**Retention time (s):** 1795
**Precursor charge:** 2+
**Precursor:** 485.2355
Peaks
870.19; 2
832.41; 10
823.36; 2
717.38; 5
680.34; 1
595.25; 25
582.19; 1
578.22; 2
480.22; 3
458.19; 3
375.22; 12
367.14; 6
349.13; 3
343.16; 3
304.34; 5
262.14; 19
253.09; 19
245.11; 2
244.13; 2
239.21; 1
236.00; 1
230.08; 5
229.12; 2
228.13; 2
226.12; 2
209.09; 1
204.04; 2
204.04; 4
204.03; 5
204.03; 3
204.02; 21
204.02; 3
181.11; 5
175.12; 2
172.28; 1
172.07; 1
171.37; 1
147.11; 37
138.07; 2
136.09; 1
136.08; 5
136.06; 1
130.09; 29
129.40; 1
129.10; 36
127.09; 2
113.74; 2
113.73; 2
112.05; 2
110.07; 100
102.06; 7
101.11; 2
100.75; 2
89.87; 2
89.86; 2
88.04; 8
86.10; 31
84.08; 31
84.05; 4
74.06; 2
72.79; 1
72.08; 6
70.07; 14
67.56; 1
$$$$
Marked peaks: y1 +K (147.11); y2 +D (262.14); y3 +L (375.22); y6 +NLD (717.38); y7 +D (832.41); b2 +HD (253.09); b3 +N (367.14); b4 +L (480.22); b5 +D (595.25); b7 +LD (823.36); y1-H2O (129.10); y1-NH3 (130.09); y2-H2O (244.13); y2-NH3 (245.11); b3-H2O (349.13); b5-NH3 (578.22); int NL (228.13); int LD (229.12); int DN (230.08); int DNL (343.16); int DNLD (458.19); imm K-NH3 (84.08); imm L/I (86.10); imm D (88.04); imm K (101.11); imm H (110.07)
Top candidate: HDNLDLDK 0.99
Mods: none | Chemical formula: C40H64N12O16 | Share of listed intensity explained: 76% | Precursor neutral mass: 968.456 Da | Residues whose order the peaks leave open: none

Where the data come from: The peptides come from proteins digested with trypsin. Instrument of acquisition: Q Exactive.